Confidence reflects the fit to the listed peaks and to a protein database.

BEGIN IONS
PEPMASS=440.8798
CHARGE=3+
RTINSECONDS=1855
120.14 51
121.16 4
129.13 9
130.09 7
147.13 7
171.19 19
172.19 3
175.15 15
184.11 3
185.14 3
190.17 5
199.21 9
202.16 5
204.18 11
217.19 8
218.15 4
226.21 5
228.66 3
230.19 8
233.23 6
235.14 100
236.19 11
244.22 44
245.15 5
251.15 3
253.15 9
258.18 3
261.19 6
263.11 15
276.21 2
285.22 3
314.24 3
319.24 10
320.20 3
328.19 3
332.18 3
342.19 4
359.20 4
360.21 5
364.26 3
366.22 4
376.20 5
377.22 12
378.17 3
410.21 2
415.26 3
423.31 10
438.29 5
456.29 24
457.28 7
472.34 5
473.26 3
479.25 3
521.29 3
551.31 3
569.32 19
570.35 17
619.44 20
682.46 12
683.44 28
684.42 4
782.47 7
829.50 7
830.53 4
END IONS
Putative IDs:
- DFNDFLIHDGK (firm, 99%)
Mods: none | Precursor mass error: +2.2 ppm | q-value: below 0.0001 | Organism: Nitrosopumilus maritimus | Order not fixed by the main ion series: D1-F2
Fragment ions: 147.13 y1, 204.18 y2, 319.24 y3, 456.29 y4, 569.32 y5, 285.22 y5++, 682.46 y6, 829.50 y7, 415.26 y7++, 263.11 b2, 377.22 b3, 129.13 y1-H2O, 438.29 y4-H2O, 359.20 b3-H2O, 235.14 a2, 120.14 F immonium, 378.17 b3 isotope, 457.28 y4 isotope, 830.53 y7 isotope

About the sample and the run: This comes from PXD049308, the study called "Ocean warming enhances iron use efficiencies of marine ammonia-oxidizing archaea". The specimen is from Nitrosopumilus maritimus SCM1. Sample details: strain: SCM1; material: whole cells; medium: trace metal clean medium with 1 mM ammonia. The proteins underwent trypsin digestion. For these measurements the instrument was Orbitrap Fusion. Expect fragment mass errors of up to 0.5 m/z.